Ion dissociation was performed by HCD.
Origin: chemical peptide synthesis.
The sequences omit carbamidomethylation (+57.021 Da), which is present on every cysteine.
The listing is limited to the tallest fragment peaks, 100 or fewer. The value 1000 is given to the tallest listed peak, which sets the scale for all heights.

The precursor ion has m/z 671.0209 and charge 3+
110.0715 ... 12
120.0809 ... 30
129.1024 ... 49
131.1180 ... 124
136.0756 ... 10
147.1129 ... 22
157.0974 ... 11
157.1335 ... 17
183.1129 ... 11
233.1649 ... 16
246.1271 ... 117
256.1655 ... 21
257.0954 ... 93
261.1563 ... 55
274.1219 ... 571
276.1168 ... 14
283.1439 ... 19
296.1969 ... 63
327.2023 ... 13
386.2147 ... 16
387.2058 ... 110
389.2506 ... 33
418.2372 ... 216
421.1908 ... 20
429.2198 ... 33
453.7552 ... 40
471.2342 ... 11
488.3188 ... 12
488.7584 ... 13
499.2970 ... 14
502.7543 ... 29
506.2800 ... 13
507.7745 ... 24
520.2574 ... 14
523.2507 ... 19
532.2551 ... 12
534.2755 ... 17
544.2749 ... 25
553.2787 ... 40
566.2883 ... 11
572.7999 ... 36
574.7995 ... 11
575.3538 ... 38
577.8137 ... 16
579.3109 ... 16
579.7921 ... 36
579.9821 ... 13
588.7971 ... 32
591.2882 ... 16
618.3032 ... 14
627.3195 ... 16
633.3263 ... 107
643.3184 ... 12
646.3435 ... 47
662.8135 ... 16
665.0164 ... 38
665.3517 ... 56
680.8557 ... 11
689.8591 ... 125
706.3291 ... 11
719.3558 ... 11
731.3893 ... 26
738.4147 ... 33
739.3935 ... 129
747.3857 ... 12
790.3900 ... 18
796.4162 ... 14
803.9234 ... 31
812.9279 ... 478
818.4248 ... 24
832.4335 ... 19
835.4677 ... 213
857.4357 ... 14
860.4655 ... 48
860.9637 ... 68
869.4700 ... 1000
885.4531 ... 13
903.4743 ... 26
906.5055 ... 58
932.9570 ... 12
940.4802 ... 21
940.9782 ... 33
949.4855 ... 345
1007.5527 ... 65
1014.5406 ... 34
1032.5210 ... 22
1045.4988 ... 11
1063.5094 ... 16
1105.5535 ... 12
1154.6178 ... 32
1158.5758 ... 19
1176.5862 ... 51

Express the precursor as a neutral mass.
Subtract 1.00728 from the m/z and multiply the result by 3: 2010.041 Da.

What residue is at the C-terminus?
K (lysine).

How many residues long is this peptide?
17 residues long.

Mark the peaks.
147.1129 is y1 | 261.1563 is y2 | 389.2506 is y3 | 488.3188 is y4 | 575.3538 is y5 | 738.4147 is y6 | 835.4677 is y7 | 418.2372 is y7 2+ | 906.5055 is y8 | 453.7552 is y8 2+ | 1007.5527 is y9 | 1154.6178 is y10 | 577.8137 is y10 2+ | 646.3435 is y11 2+ | 689.8591 is y12 2+ | 739.3935 is y13 2+ | 812.9279 is y14 2+ | 869.4700 is y15 2+ | 579.9821 is y15 3+ | 949.4855 is y16 2+ | 633.3263 is y16 3+ | 274.1219 is b2 | 387.2058 is b3 | 534.2755 is b4 | 857.4357 is b7 | 429.2198 is b7 2+ | 502.7543 is b8 2+ | 1105.5535 is b9 | 553.2787 is b9 2+ | 1176.5862 is b10 | 588.7971 is b10 2+ | 129.1024 is y1-H2O | 680.8557 is y12-H2O 2+ | 803.9234 is y14-H2O 2+ | 860.4655 is y15-H2O 2+ | 860.9637 is y15-NH3 2+ | 940.4802 is y16-H2O 2+ | 940.9782 is y16-NH3 2+ | 544.2749 is b9-H2O 2+ | 1158.5758 is b10-H2O | 579.7921 is b10-H2O 2+ | 246.1271 is a2 | 506.2800 is a4 | 665.0164 is precursor-H2O 3+ | 665.3517 is precursor-NH3 3+ | 421.1908 is internal CIF | 471.2342 is internal FVSH | 520.2574 is internal CIFV | 110.0715 is immonium H | 120.0809 is immonium F | 136.0756 is immonium Y

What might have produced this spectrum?
1) ICIFVSHFTAPYSVKNK | 0.99